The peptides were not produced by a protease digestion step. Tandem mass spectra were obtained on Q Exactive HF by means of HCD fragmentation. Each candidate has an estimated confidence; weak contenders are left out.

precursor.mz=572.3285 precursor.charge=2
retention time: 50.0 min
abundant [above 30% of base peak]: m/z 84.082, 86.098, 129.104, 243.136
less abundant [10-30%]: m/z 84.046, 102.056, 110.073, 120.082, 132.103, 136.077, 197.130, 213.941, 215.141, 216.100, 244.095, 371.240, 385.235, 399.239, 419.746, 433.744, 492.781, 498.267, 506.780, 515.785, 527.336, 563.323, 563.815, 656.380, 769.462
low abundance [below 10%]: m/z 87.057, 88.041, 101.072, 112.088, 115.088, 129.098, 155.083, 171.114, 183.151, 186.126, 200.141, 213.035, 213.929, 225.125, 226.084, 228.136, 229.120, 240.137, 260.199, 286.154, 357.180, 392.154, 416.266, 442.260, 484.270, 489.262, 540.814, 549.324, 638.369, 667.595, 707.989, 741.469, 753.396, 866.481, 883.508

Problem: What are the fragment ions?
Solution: 132.103 [y1+ +L]; 286.154 [b2+ +RE]; 399.239 [b3+ +I]; 527.336 [b4+ +K]; 656.380 [b5+ +E]; 769.462 [b6+ +L]; 385.235 [b6++]; 883.508 [b7+ +N]; 442.260 [b7++]; 506.780 [b8++ +E]; 243.136 [y2-H2O+]; 357.180 [y3-H2O+]; 638.369 [b5-H2O+]; 866.481 [b7-NH3+]; 433.744 [b7-NH3++]; 498.267 [b8-NH3++]; 371.240 [a3+]; 741.469 [a6+]; 563.323 [prec-H2O++]; 563.815 [prec-NH3++]; 84.046 [Imm-E-H2O]; 84.082 [Imm-K-NH3]; 86.098 [Imm-L/I]; 87.057 [Imm-N]; 102.056 [Imm-E]; 112.088 [Imm-R-NH3]

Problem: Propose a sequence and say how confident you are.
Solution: REIKELNEL
How sure: 99%

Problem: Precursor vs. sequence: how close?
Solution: The mass error is +11.3 ppm, as the calculated m/z is 572.3220.

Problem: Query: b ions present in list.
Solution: b2, b3, b4, b5, b6, b7 and b8.

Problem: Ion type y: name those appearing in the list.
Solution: y1.

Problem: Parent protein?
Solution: Leucine-rich repeat flightless-interacting protein 1 (LRRFIP1, Q32MZ4), residues 134 to 142.